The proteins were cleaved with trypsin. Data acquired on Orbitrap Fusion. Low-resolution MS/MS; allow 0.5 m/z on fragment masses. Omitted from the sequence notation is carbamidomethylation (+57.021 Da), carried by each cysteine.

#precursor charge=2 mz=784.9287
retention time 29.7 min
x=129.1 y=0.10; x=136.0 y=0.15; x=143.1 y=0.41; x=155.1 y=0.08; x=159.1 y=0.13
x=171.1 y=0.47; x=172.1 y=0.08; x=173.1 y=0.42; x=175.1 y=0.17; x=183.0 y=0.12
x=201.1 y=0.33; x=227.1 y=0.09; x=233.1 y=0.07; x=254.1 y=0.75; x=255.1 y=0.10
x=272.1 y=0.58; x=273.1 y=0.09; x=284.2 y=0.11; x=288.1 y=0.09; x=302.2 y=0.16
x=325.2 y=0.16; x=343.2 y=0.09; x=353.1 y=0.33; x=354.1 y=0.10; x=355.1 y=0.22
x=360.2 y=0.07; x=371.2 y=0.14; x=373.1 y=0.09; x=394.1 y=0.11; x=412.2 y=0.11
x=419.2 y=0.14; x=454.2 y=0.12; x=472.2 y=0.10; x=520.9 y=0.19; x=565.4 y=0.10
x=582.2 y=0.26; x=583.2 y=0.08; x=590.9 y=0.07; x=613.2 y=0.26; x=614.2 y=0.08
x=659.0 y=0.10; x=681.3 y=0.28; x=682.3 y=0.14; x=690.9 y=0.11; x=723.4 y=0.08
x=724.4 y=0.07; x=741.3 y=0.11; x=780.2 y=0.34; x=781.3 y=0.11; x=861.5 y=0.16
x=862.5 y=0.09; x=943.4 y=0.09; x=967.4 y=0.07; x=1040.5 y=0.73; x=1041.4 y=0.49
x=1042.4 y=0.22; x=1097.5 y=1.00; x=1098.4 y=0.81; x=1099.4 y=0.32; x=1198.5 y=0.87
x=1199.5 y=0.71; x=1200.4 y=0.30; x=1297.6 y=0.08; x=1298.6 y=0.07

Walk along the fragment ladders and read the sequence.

The precursor ion (m/z 784.9287, charge 2+) has a neutral mass of 1567.843 Da.

Start at 19.018 (water plus a proton) and follow the y series from the C-terminus:
y1 175.1: +156.1 = R
y2 288.1: +113.0 = L/I
y3 419.2: +131.1 = M
y4 582.2: +163.0 = Y
y5 681.3: +99.1 = V
y6 780.2: +98.9 = V
y7 943.4: +163.2 = Y
y8 1040.5: +97.1 = P
y9 1097.5: +57.0 = G
y10 1198.5: +101.0 = T
y11 1297.6: +99.1 = V
MH+ - last y ion: 271.3 = a gap (could be D + R, in either order)

The b-ion series, read from the N-terminus, with a start of 1.007 (one proton):
b2 171.1: +170.1 = a gap (could be A + V, or G + L/I, in either order)
b3 272.1: +101.0 = T
b4 371.2: +99.1 = V
b5 472.2: +101.0 = T

These singly charged ions give only part of the sequence: {170.1}TVTGPYVVYMLR. I and L are not distinguished.

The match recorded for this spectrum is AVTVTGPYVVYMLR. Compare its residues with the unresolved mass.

AV accounts for the 170.1 gap (calc. 170.106).
The whole peptide comes to 1567.843 Da, against 1567.843 measured.

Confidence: 99%
What each peak is: y1 175.1 | y2 288.1 | y3 419.2 | y4 582.2 | y5 681.3 | y6 780.2 | y7 943.4 | y8 1040.5 | y8++ 520.9 | y9 1097.5 | y10 1198.5 | y11 1297.6 | b2 171.1 | b3 272.1 | b4 371.2 | b5 472.2 | y10-H2O++ 590.9 | b3-H2O 254.1 | b4-H2O 353.1 | b5-H2O 454.2 | a2 143.1 | a4 343.2 | Imm-Y 136.0 | b4-H2O M+1 354.1 | y4 M+1 583.2 | y5 M+1 682.3 | y6 M+1 781.3 | y8 M+1 1041.4 | y9 M+1 1098.4 | y10 M+1 1199.5 | y11 M+1 1298.6